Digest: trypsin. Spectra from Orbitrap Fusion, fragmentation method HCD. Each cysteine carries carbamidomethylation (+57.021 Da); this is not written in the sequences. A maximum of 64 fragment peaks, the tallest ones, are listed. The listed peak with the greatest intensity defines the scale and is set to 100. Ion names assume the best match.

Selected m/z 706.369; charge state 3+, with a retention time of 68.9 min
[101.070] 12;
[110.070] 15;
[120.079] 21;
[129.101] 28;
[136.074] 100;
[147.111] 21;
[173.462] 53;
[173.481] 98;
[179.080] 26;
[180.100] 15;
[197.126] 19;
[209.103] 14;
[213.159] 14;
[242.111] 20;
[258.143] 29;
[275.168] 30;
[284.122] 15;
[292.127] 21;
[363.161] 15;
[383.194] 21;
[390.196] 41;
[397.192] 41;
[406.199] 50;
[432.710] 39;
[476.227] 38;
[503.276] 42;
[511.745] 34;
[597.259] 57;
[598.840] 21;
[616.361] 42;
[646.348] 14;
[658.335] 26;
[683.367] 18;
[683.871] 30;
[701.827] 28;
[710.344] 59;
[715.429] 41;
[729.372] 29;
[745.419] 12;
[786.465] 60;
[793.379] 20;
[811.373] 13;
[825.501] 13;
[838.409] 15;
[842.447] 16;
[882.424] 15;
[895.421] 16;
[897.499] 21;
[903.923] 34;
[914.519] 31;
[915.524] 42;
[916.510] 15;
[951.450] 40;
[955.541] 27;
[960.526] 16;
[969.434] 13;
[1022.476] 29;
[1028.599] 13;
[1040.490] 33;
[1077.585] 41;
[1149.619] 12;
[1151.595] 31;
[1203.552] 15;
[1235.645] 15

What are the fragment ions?
101.070 = Imm-Q; 110.070 = Imm-H; 129.101 = y1-H2O; 136.074 = Imm-Y; 147.111 = y1; 209.103 = b2; 213.159 = internal VI; 258.143 = y2-NH3; 275.168 = y2; 292.127 = internal YQ; 363.161 = internal AYQ; 390.196 = y3; 397.192 = b8-H2O²⁺; 406.199 = b8²⁺; 432.710 = b9-H2O²⁺; 476.227 = b10-H2O²⁺; 503.276 = y4; 511.745 = b11-H2O²⁺; 597.259 = b6; 616.361 = y5; 701.827 = b14²⁺; 710.344 = b7; 715.429 = y6; 786.465 = y7; 793.379 = b8-H2O; 882.424 = b9; 897.499 = y8-NH3; 914.519 = y8; 951.450 = b10-H2O; 1022.476 = b11-H2O; 1040.490 = b11; 1077.585 = y9; 1203.552 = b12; 1235.645 = y11

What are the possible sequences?
HASTAELTASAYQAVILDQK (prob. 99%)

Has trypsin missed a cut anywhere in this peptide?
Count: 0.

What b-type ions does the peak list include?
b2, b6, b7, b8, b9, b11, b12 and b14.

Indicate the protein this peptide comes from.
Villin-1 (ROHU_036546, A0A498N8P2), residues 1092 to 1111; it is shared, with other genes numbering 1.

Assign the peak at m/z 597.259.
Ion: b6. m/z: 597.259. Corresponds to the first 6 residues (HASTAE), charge 1+.